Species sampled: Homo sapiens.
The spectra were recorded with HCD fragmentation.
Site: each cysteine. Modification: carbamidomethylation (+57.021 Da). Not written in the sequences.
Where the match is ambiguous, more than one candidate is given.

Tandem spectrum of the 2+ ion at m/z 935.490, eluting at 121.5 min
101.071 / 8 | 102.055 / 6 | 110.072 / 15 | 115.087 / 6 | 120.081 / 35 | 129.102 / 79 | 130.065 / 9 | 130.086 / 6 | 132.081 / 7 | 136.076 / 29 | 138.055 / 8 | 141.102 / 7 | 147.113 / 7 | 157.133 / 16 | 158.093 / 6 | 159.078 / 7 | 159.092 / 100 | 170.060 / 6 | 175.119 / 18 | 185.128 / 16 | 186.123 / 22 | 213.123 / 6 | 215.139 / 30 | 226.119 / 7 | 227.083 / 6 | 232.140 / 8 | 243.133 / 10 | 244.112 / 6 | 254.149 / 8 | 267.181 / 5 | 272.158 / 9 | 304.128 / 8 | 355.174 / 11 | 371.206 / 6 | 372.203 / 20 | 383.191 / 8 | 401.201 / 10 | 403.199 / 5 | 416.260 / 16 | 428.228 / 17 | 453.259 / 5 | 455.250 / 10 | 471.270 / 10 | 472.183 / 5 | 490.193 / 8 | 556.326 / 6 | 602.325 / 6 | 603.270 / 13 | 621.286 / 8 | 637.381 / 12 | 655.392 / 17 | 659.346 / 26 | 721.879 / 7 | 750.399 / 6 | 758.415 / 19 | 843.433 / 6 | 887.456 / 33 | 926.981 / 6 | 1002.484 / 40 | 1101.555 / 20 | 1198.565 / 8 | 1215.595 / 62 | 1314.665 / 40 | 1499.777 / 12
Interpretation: ALWGKVNVDEVGGEALGR - 90%
PTMs: none
Monoisotopic mass: 1868.9745 Da
Intensity explained: 59%
Peak annotations: E immonium at 102.055; a(2) at 157.133; y(1)-NH3 at 158.093; W immonium at 159.092; y(1) at 175.119; b(2) at 185.128; GK internal at 186.123; y(2) at 232.140; b(3) at 371.206; WGK internal at 372.203; y(4) at 416.260; b(4) at 428.228; WGKV internal at 471.270; b(5) at 556.326; y(6) at 602.325; b(6)-H2O at 637.381; b(6) at 655.392; y(7) at 659.346; y(14)++ at 721.879; y(15)++ at 750.399; y(8) at 758.415; y(16)++ at 843.433; y(9) at 887.456; parent-NH3++ at 926.981; y(10) at 1002.484; y(11) at 1101.555; y(12)-NH3 at 1198.565; y(12) at 1215.595; y(13) at 1314.665; y(15) at 1499.777